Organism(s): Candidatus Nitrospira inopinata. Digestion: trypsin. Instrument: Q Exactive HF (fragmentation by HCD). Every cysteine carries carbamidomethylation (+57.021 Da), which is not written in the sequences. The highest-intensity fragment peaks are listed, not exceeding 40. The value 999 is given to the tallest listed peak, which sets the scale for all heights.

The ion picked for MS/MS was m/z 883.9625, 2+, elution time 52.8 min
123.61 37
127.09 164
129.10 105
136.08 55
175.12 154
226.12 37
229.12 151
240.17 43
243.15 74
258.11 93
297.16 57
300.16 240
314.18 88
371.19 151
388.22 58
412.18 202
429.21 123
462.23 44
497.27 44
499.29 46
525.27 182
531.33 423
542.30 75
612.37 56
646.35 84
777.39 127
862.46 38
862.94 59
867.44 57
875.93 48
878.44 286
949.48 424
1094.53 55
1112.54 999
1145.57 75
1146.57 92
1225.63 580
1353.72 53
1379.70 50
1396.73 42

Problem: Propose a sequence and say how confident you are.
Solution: IDAAK(+43.01)IYATMDGTVVR
Conf.: 90%
Not ruled out: none

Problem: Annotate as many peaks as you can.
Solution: y1 175.12, y5 531.33, y6 646.35, y7 777.39, y8 878.44, y9 949.48, y10 1112.54, y11 1225.63, y12 1396.73, b2 229.12, b3 300.16, b4 371.19, b5 542.30, y10-18 1094.53, y12-17 1379.70, b5-17 525.27, int(AK(+43.01)) 243.15, int(DAA) 258.11, int(AAK(+43.01)) 314.18, int(DAAK(+43.01)) 429.21, immonium Y 136.08